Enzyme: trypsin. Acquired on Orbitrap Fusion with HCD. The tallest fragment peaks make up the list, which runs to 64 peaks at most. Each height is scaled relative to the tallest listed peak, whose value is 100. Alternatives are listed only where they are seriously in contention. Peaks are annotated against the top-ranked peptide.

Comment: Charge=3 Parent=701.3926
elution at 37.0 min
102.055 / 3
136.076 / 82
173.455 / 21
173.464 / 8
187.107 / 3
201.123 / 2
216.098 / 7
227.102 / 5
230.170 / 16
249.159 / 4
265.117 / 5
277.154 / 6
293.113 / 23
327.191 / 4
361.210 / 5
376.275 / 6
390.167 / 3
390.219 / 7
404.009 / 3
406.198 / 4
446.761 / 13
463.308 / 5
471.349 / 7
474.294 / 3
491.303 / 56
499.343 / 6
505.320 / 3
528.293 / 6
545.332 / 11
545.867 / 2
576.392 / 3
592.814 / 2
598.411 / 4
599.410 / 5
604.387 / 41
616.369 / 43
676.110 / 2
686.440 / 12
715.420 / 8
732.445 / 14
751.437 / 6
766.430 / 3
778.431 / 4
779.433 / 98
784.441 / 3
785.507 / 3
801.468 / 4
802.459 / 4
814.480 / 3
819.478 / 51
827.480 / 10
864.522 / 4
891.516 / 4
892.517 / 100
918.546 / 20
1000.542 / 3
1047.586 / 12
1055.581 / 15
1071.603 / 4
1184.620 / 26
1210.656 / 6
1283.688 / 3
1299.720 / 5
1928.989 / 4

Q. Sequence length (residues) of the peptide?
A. 14 amino acid residues.

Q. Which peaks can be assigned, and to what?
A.
  491.303 y2
  604.387 y3
  732.445 y4
  819.478 y5
  918.546 y6
  1047.586 y7
  1210.656 y8
  361.210 b1
  474.294 b2
  545.332 b3
  616.369 b4
  779.433 b5
  892.517 b6
  1055.581 b7
  1184.620 b8
  1283.688 b9
  715.420 y4-NH3
  801.468 y5-H2O
  751.437 a5
  864.522 a6
  187.107 int(VS)
  216.098 int(SQ)
  249.159 int(YL-CO)
  265.117 int(YE-CO)
  277.154 int(YL)
  293.113 int(YE)
  406.198 int(LYE)
  471.349 int(LK[TMT6plex])
  599.410 int(QLK[TMT6plex])
  686.440 int(SQLK[TMT6plex])
  102.055 imm(E)
  136.076 imm(Y)
  230.170 tag ion

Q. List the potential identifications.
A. [TMT6plex]-MLAAYLYEVSQLK[TMT6plex]D
Assignment confidence: near certain

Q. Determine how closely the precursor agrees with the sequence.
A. Error in ppm: +1.2 (calculated m/z 701.3918).

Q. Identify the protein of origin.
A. Cytosolic non-specific dipeptidase (CNDP2, Q96KP4), residues 462 to 475.

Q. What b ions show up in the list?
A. b1, b2, b3, b4, b5, b6, b7, b8 and b9.

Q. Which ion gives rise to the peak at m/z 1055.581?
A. You are looking at b7 at m/z 1055.581, which corresponds to the first 7 residues (MLAAYLY), charge 1+.